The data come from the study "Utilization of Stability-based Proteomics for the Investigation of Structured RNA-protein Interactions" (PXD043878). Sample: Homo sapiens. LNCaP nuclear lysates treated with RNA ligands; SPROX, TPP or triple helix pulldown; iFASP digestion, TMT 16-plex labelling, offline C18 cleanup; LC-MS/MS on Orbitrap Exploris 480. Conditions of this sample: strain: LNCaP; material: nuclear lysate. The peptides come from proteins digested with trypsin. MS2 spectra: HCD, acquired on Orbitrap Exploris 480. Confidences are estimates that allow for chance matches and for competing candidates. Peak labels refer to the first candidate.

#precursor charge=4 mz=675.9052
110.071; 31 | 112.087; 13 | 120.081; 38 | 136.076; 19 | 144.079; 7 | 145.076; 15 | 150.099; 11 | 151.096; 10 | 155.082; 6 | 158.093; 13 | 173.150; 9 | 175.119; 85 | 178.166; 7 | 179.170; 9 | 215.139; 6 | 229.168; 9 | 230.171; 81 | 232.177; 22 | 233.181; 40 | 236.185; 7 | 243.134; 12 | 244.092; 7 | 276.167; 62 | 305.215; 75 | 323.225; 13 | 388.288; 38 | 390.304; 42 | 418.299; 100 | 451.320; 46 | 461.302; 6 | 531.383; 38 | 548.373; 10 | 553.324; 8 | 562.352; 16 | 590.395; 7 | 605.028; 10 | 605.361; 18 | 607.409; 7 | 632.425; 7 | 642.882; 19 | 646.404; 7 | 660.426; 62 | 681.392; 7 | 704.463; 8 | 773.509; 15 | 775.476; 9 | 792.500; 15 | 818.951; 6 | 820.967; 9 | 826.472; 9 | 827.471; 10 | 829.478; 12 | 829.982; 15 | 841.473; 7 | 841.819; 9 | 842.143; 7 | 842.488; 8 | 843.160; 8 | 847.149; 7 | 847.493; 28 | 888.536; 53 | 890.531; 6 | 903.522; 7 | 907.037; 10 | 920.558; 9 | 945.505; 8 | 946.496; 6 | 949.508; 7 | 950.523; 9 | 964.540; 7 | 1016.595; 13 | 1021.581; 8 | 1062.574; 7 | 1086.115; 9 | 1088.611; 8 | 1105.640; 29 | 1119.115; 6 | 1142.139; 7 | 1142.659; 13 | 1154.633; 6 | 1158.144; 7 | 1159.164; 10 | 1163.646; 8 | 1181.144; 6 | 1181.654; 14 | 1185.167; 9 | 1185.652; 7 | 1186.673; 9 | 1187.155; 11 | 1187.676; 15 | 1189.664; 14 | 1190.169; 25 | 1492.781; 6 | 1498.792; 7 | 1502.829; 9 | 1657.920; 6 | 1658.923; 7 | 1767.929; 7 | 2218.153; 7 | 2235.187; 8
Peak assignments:
- 175.119: y1 +R
- 792.500: y4 +GQK(tmtpro)
- 920.558: y5 +Q
- 1105.640: y7 +GQ
- 553.324: y7^2+
- 907.037: y10^2+ +QFK(tmtpro)
- 605.028: y10^3+
- 418.299: b1 +(tmtpro)-I
- 531.383: b2 +L
- 660.426: b3 +E
- 773.509: b4 +L
- 888.536: b5 +D
- 1016.595: b6 +Q
- 158.093: y1-17
- 590.395: y2-17
- 775.476: y4-17
- 1088.611: y7-17
- 390.304: a1
- 632.425: a3
- 112.087: immonium R-17
- 120.081: immonium F
- 305.215: intact tag
- 605.361: y10^3+ 13C
ID: (tmtpro)-ILELDQFK(tmtpro)GQQGQK(tmtpro)R (confidence 99%)
Modified residues: a TMTpro tag on the N-terminus, a TMTpro tag on K8 and a TMTpro tag on K14; Chemical formula: C102[13C]21H205N27[15N]6O33; Precursor mass error: +0.5 ppm; Bond coverage: 10 of 14; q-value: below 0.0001; From protein: X-ray repair cross-complementing protein 6 (XRCC6, P12956); Neutral mass: 2699.592 Da; Residues the ladder does not order: F7-K8, G9-Q10, G12-K14